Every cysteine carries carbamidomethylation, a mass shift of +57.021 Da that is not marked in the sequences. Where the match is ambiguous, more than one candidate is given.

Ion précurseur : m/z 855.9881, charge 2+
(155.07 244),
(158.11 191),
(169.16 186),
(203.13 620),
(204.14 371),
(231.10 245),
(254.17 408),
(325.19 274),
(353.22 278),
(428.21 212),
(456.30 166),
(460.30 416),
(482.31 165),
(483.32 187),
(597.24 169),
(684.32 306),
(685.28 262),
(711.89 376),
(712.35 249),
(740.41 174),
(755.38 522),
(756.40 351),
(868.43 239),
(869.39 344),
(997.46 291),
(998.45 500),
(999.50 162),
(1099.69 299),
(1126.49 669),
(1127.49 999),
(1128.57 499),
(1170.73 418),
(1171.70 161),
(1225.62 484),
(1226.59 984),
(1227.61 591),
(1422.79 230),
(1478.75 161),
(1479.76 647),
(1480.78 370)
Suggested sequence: LAQDIAGGLVVTLPSEK 90%
Mods: none; Chemical formula: C76H131N19O25; Monoisotopic mass: 1709.9564 Da; Precursor error: +3.1 ppm; Cleavages seen: 4 of 16; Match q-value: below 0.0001; Order not shown by the fragments: L1-D4, G7-L13, P14-K17
Annotated peaks:
| m/z | ion |
|---|---|
| 460.30 | y4 |
| 1099.69 | y11 |
| 1170.73 | y12 |
| 428.21 | b4 |
| 1171.70 | y12 13C |

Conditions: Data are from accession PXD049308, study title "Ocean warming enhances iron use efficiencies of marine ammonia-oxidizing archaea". The sample originates from Nitrosopumilus maritimus SCM1. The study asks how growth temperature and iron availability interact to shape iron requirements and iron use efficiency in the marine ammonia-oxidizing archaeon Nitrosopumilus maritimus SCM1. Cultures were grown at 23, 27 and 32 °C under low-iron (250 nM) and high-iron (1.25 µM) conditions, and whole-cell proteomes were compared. Conditions of this sample: strain: SCM1; material: whole cells; medium: trace metal clean medium with 1 mM ammonia. Proteins were cut into peptides with trypsin. Spectrometer: Orbitrap Fusion. The fragment scans are low resolution (about ±0.5 m/z).